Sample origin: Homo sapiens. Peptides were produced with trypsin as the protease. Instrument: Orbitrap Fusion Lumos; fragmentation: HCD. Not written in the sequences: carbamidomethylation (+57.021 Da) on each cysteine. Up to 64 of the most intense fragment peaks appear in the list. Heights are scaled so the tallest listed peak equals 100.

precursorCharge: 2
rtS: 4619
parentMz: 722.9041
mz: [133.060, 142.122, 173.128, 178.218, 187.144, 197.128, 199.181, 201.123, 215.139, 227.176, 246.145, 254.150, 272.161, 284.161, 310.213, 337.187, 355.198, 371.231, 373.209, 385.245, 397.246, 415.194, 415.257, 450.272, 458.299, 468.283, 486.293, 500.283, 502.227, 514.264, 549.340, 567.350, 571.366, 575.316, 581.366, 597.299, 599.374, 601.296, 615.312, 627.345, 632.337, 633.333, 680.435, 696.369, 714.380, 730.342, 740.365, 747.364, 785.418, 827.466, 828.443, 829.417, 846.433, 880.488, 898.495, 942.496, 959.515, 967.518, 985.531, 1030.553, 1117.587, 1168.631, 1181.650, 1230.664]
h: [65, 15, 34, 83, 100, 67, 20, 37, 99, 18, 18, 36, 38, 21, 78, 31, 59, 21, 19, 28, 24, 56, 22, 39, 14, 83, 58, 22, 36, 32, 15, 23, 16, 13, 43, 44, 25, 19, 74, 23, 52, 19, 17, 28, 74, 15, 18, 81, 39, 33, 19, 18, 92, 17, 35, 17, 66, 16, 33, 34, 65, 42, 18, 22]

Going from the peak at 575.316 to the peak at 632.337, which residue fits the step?
Difference 57.021, in line with glycine (G) (residue mass 57.021).

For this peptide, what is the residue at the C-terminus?
Asparagine, written N.

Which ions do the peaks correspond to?
133.060: y1 +N, 246.145: y2 +I, 575.316: y4 +K[+114.0429]S, 632.337: y5 +G, 747.364: y6 +D, 846.433: y7 +V, 959.515: y8 +L, 1030.553: y9 +A, 1117.587: y10 +S, 1230.664: y11 +L, 215.139: b2 +LT, 415.257: b4 +LS, 486.293: b5 +A, 599.374: b6 +L, 615.312: y5-NH3, 730.342: y6-NH3, 942.496: y8-NH3, 197.128: b2-H2O, 310.213: b3-H2O, 397.246: b4-H2O, 468.283: b5-H2O, 581.366: b6-H2O, 680.435: b7-H2O, 1181.650: b11-H2O, 187.144: a2, 458.299: a5, 173.128: int LS-CO, 201.123: int LS, 254.150: int LSA-H2O, 272.161: int LSA, 371.231: int SALV, 373.209: int TLSA, 385.245: int LSAL, 415.194: int DGK[+114.0429], 500.283: int GK[+114.0429]SI, 502.227: int DGK[+114.0429]S, 514.264: int VDGK[+114.0429]

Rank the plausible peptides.
LTLSALVDGK[+114.0429]SIN 0.99

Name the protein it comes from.
Non-selective voltage-gated ion channel VDAC2 (VDAC2, P45880), residues 268 to 280.

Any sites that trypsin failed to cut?
Missed cleavages: none.

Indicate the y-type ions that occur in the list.
y1, y2, y4, y5, y6, y7, y8, y9, y10 and y11.

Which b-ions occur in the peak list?
b2, b4, b5 and b6.